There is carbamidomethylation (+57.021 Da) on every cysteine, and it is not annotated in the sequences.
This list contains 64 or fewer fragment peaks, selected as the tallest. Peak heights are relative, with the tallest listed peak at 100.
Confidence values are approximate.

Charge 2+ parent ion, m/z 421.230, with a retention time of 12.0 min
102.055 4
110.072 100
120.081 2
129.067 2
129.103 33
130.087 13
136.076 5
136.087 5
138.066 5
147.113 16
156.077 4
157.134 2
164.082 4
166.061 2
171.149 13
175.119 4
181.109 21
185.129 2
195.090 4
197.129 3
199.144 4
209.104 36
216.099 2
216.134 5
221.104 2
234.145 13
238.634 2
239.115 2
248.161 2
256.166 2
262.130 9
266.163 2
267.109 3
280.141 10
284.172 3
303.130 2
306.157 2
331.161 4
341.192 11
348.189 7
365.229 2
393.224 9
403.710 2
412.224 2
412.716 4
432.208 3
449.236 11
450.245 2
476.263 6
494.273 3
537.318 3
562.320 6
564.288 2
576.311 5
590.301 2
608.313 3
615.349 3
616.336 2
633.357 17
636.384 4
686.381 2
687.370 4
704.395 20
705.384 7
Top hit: HAALTNSK
Confidence: confident
PTMs: none
Chemical formula: C35H60N12O12
Calculated mass: 840.4454 Da
Intensity explained: 78%
Backbone bonds with an ion: 7 of 7
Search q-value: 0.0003
Taxon: Bacillus amyloliquefaciens
Marked peaks:
102.055 4 none
110.072 100 imm. H
120.081 2 none
129.067 2 none
129.103 33 y1-H2O
130.087 13 y1-NH3
136.076 5 none
136.087 5 none
138.066 5 none
147.113 16 y1
156.077 4 none
157.134 2 internal-AL-CO
164.082 4 none
166.061 2 none
171.149 13 none
175.119 4 none
181.109 21 a2
185.129 2 internal-AL
195.090 4 none
197.129 3 none
199.144 4 none
209.104 36 b2
216.099 2 internal-TN
216.134 5 y2-H2O
221.104 2 none
234.145 13 y2
238.634 2 b5-H2O^2
239.115 2 none
248.161 2 none
256.166 2 internal-AAL
262.130 9 b3-H2O
266.163 2 none
267.109 3 none
280.141 10 b3
284.172 3 none
303.130 2 internal-TNS
306.157 2 none
331.161 4 y3-NH3
341.192 11 none
348.189 7 y3
365.229 2 a4
393.224 9 b4
403.710 2 none
412.224 2 p-H2O^2
412.716 4 p-NH3^2
432.208 3 y4-NH3
449.236 11 y4
450.245 2 none
476.263 6 b5-H2O
494.273 3 b5
537.318 3 none
562.320 6 y5
564.288 2 none
576.311 5 none
590.301 2 b6-H2O
608.313 3 b6
615.349 3 y6-H2O
616.336 2 y6-NH3
633.357 17 y6
636.384 4 none
686.381 2 y7-H2O
687.370 4 y7-NH3
704.395 20 y7
705.384 7 none

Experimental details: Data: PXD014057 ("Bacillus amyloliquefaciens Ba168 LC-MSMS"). Biological source: Bacillus amyloliquefaciens. The sample: strain: Ba168 (CGMCC 6462); material: culture supernatant proteins; medium: inorganic nitrogen medium (glucose, ammonium sulfate); time: 72 h; extract: ammonium sulfate precipitate, tryptic digest. Peptides were produced with trypsin as the protease. Mass spectrometer used: Q Exactive.